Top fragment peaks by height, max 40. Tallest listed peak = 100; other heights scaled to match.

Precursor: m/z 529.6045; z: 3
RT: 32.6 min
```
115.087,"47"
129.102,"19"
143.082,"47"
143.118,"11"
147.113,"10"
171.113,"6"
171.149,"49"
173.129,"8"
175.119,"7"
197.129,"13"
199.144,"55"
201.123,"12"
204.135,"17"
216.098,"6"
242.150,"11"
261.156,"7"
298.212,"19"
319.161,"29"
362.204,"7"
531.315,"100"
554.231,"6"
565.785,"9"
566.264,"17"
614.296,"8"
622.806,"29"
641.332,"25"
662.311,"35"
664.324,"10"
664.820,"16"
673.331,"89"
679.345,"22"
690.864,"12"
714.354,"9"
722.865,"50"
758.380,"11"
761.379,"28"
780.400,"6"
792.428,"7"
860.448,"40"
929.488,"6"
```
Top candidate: AAVTNSNHIIGM(ox)TNK
Chance of being right: 0.99
Lower-ranked matches: none in contention
Error: +2.2 ppm
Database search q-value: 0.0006
Species: Pristionchus pacificus
Stretches of unproven order: S6-N7, G11-M12
Assignments:
```
115.087,"47" = a2
129.102,"19" = y1-H2O
143.082,"47" = b2
143.118,"11" = internal AV-CO
147.113,"10" = y1
171.113,"6" = internal AV
171.149,"49" = unknown
173.129,"8" = internal VT-CO
175.119,"7" = unknown
197.129,"13" = unknown
199.144,"55" = unknown
201.123,"12" = internal VT
204.135,"17" = unknown
216.098,"6" = internal TN
242.150,"11" = b3
261.156,"7" = y2
298.212,"19" = unknown
319.161,"29" = unknown
362.204,"7" = y3
531.315,"100" = unknown
554.231,"6" = unknown
565.785,"9" = y10^2
566.264,"17" = y5
614.296,"8" = y11-NH3^2
622.806,"29" = y11^2
641.332,"25" = y12-CH4SO^2
662.311,"35" = unknown
664.324,"10" = y12-H2O^2
664.820,"16" = y12-NH3^2
673.331,"89" = y12^2
679.345,"22" = y6
690.864,"12" = y13-CH4SO^2
714.354,"9" = y13-NH3^2
722.865,"50" = y13^2
758.380,"11" = y14^2
761.379,"28" = unknown
780.400,"6" = unknown
792.428,"7" = y7
860.448,"40" = unknown
929.488,"6" = y8
```
Further peaks fit a co-eluting peptide: VVVVGDQSAGK/2 at m/z 529.80, with 199.144 b2, 204.135 y2, 298.212 b3, 662.311 y7, 761.379 y8, 860.448 y9

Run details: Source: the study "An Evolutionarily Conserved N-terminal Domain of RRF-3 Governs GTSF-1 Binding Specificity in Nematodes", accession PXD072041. The study covers Caenorhabditis briggsae and Pristionchus pacificus. The study tests whether the nematode GTSF-1 binds the RNA-dependent RNA polymerase RRF-3, rather than PIWI, across nematode species, and maps the binding domain. Immunoprecipitation with mass spectrometry of GTSF-1 from gravid adult lysates of C. briggsae and P. pacificus was compared with rabbit IgG control pull-downs or gtsf-1 deletion animals, with 4 biological replicates. Recorded for this sample: material: whole animals (gravid adults); genotype: wild type; treatment: IgG control (rabbit IgG); time: adult; extract: immunoprecipitation. The peptides result from digestion with trypsin. Setup: Q Exactive Plus, HCD.